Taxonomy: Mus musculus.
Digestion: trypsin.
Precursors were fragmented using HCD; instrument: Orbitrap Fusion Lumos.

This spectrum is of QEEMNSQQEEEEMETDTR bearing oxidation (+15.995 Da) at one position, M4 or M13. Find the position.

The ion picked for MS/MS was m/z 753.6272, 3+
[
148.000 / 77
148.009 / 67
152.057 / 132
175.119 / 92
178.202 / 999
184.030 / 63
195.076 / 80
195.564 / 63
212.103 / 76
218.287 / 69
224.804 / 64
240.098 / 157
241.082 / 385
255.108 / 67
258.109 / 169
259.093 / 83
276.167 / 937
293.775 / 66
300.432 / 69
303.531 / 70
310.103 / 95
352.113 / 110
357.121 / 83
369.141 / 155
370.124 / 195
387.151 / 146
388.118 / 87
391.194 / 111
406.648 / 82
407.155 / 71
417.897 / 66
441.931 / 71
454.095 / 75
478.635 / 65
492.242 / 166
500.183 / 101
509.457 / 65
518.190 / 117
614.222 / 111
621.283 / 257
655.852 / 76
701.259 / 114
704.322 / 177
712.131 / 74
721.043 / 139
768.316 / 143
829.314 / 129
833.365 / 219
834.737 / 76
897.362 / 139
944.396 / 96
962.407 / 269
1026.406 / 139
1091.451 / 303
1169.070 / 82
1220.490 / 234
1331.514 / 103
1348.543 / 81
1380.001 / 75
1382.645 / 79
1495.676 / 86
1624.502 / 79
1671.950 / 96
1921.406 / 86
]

M13 is the modified position, so the peptide reads QEEMNSQQEEEEM(ox)ETDTR. y6+ at 768.316, y7+ at 897.362 and y8+ at 1026.406: consistent with M13, not with M4.

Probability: 99%
Fragment matches: y1+ 175.119, b2-H2O+ 240.098, b2-NH3+ 241.082, b2+ 258.109, internal-EE 259.093, y2+ 276.167, b3-H2O+ 369.141, b3-NH3+ 370.124, b3+ 387.151, y3+ 391.194, y4+ 492.242, b4-H2O+ 500.183, b4+ 518.190, b5-H2O+ 614.222, y5+ 621.283, b6-H2O+ 701.259, y6-CH4SO+ 704.322, y6+ 768.316, b7-H2O+ 829.314, y7-CH4SO+ 833.365, y7+ 897.362, y8-CH4SO+ 962.407, y8+ 1026.406, y9-CH4SO+ 1091.451, y10-CH4SO+ 1220.490, y11-CH4SO+ 1348.543